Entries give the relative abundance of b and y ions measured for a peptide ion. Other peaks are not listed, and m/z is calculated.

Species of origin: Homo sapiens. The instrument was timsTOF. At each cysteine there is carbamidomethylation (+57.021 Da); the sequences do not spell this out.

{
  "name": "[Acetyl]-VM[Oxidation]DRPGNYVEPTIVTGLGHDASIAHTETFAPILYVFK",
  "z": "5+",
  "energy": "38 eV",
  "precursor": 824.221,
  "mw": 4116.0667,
  "moz": [294.181,393.250,440.271,496.219,556.313,669.397,782.481,818.940,879.534,950.571,1012.030,1097.639,1109.071,1244.647,1294.181,1327.730,1428.777],
  "ab": [0.58,0.30,0.32,0.38,0.44,0.21,0.08,0.58,0.45,0.10,0.48,0.17,0.50,0.68,1.00,0.07,0.34],
  "annotation": ["y2","y3","y7 2+","b8 2+","y4","y5","y6","y14 2+","y7","y8","y18 2+","y9","y20 2+","y23 2+","y24 2+","y11","y12"]
}

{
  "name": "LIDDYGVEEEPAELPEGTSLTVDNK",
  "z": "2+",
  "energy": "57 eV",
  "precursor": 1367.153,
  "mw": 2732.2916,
  "moz": [261.156,376.183,475.251,576.299,620.293,677.314,689.383,776.383,776.415,877.463,905.425,934.484,1034.468,1063.527,1160.579,1163.510,1273.663,1331.600,1460.643,1473.743,1570.796,1573.727],
  "ab": [0.74,0.91,0.28,0.72,0.41,0.32,0.41,0.56,0.62,0.27,0.45,0.32,0.35,0.49,0.53,0.13,0.42,0.22,1.00,0.54,0.48,0.50],
  "annotation": ["y2","y3","y4","y5","b5","b6","y6","b7","y7","y8","b8","y9","b9","y10","y11","b10","y12","b12","b13","y14","y15","b14"]
}

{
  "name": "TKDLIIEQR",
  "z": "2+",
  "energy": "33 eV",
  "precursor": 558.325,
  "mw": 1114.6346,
  "moz": [230.150,303.178,345.177,432.220,458.261,545.304,571.345,658.388,684.429,771.472,886.499,941.530,1014.594],
  "ab": [0.16,0.21,0.29,0.11,0.15,0.31,0.14,0.54,0.20,0.50,1.00,0.10,0.04],
  "annotation": ["b2","y2","b3","y3","b4","y4","b5","y5","b6","y6","y7","b8","y8"]
}

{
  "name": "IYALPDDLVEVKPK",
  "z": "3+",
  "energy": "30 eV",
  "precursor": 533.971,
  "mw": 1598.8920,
  "moz": [244.166,277.155,348.192,372.261,461.276,464.279,471.329,521.793,558.329,570.319,600.372,626.861,699.440,788.383,812.524,927.551,1042.578,1139.631],
  "ab": [0.30,0.17,0.26,0.26,0.35,0.50,0.17,0.42,0.37,1.00,0.54,0.51,0.42,0.26,0.16,0.17,0.57,0.42],
  "annotation": ["y2","b2","b3","y3","b4","y8 2+","y4","y9 2+","b5","y10 2+","y5","y11 2+","y6","b7","y7","y8","y9","y10"]
}

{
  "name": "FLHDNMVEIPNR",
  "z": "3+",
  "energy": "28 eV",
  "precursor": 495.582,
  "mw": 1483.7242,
  "moz": [175.119,289.162,386.215,398.219,499.299,513.246,612.793,627.289,628.341,727.410,758.329,857.397,986.440],
  "ab": [0.24,0.23,1.00,0.42,0.35,0.36,0.21,0.48,0.74,0.28,0.33,0.46,0.26],
  "annotation": ["y1","y2","y3","b3","y4","b4","y10 2+","b5","y5","y6","b6","b7","b8"]
}

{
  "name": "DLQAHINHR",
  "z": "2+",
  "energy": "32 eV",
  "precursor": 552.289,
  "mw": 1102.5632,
  "moz": [426.221,539.305,676.364,678.357,747.401,875.459],
  "ab": [0.77,0.72,0.72,1.00,0.85,0.51],
  "annotation": ["y3","y4","y5","b6","y6","y7"]
}

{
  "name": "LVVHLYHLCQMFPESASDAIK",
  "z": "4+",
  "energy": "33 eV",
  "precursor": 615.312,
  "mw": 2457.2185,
  "moz": [260.197,446.261,459.232,488.292,533.293,562.371,568.308,598.287,632.337,662.316,691.362,697.857,771.391,820.405,862.493,917.457,975.577,1123.540],
  "ab": [0.22,0.42,1.00,0.22,0.25,0.33,0.49,0.54,0.74,0.43,0.13,0.63,0.05,0.49,0.19,0.26,0.33,0.18],
  "annotation": ["y2","y4","y9 2+","b8 2+","y5","b5","b9 2+","y11 2+","b10 2+","y12 2+","y7","b11 2+","b12 2+","y8","b7","y9","b8","y19 2+"]
}

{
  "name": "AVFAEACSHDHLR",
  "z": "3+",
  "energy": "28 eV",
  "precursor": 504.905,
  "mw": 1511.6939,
  "moz": [318.181,425.262,462.709,498.227,540.289,562.749,598.267,671.802,677.348,749.329,764.380,924.410,995.448,1124.490,1195.527],
  "ab": [0.56,0.35,1.00,0.82,0.72,0.46,0.69,0.69,0.54,0.50,0.18,0.47,0.74,0.42,0.25],
  "annotation": ["b3","y3","y7 2+","y8 2+","y4","y9 2+","y10 2+","y11 2+","y5","b7","y6","y7","y8","y9","y10"]
}